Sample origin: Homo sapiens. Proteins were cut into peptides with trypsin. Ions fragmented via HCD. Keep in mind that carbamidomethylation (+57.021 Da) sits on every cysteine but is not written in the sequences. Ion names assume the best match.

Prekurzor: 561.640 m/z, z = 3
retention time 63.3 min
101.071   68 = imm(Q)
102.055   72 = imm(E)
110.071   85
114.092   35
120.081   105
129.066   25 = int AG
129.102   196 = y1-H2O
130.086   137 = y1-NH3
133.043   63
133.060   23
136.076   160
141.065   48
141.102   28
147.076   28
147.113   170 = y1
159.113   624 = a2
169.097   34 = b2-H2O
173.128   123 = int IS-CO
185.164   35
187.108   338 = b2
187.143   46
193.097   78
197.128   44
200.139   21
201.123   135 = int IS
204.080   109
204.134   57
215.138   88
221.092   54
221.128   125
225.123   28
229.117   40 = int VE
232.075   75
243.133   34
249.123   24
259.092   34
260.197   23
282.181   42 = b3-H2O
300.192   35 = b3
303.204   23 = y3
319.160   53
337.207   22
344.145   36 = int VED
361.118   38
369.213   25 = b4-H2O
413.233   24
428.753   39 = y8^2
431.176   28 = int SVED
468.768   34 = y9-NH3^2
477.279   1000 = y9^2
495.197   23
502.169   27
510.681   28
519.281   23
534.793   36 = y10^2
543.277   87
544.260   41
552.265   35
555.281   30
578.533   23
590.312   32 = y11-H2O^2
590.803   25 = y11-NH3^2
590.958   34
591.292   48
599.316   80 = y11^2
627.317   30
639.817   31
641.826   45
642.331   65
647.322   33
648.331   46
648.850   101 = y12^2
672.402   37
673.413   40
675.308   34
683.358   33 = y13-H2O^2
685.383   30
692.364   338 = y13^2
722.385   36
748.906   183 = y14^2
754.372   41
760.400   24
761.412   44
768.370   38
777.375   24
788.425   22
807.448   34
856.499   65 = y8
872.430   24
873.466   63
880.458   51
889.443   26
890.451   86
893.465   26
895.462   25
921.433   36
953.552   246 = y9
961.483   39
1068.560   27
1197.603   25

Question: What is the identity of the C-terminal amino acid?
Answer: K (lysine).

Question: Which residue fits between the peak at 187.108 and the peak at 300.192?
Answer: Here the gap is 113.084, a match for leucine or isoleucine (L/I) with its residue mass of 113.084.

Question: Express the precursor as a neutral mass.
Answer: Using (m/z − 1.00728) × 3, the mass is 1681.898 Da.

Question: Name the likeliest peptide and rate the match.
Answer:
1) SVISVEDPPQRTAGVK (almost certain)

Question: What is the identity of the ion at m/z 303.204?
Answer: The peak at m/z 303.204 belongs to y3, i.e. the last 3 residues (GVK), charge 1+.

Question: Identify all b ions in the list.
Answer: b2 and b3.

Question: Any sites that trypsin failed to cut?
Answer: 1 missed, following R11.